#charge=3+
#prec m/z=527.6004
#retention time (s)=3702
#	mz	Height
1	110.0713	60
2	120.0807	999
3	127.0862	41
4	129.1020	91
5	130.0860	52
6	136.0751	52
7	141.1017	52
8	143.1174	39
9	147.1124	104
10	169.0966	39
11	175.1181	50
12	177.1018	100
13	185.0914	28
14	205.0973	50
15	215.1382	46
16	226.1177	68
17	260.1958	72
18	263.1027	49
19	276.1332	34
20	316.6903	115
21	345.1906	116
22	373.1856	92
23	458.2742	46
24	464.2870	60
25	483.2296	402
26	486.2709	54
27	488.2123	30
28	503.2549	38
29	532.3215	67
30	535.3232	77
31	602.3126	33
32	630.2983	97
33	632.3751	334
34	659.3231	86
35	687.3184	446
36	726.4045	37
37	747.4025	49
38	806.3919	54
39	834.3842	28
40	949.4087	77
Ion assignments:
147.1124,y1 +K
260.1958,y2 +L
464.2870,y4 +GF
535.3232,y5 +A
632.3751,y6 +P
316.6903,y6^2+
747.4025,y7 +D
483.2296,b4
630.2983,b5 +F
687.3184,b6 +G
834.3842,b7 +F
949.4087,b8 +D
129.1020,y1-H2O
130.0860,y1-NH3
659.3231,a6
806.3919,a7
141.1017,internal PA-CO
169.0966,internal PA
177.1018,internal FG-CO
205.0973,internal FG
226.1177,internal PAG
263.1027,internal DF
276.1332,internal AGF
373.1856,internal PAGF
486.2709,internal PAGFL
120.0807,immonium F
Peptide call: [Carbamidomethyl]-RPGDFGFDPAGFLK - tentative, 55% or RPGD[Carbamidomethyl]FGFDPAGFLK - speculative, 15%
The doubt is over which residue is modified.
Observed mass: 1579.779 Da

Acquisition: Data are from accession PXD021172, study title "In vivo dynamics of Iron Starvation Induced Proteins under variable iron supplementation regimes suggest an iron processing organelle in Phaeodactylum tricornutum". This one is from Phaeodactylum tricornutum. Experimental condition: material: cells. Cleavage enzyme: trypsin. For these measurements the instrument was Q Exactive Plus.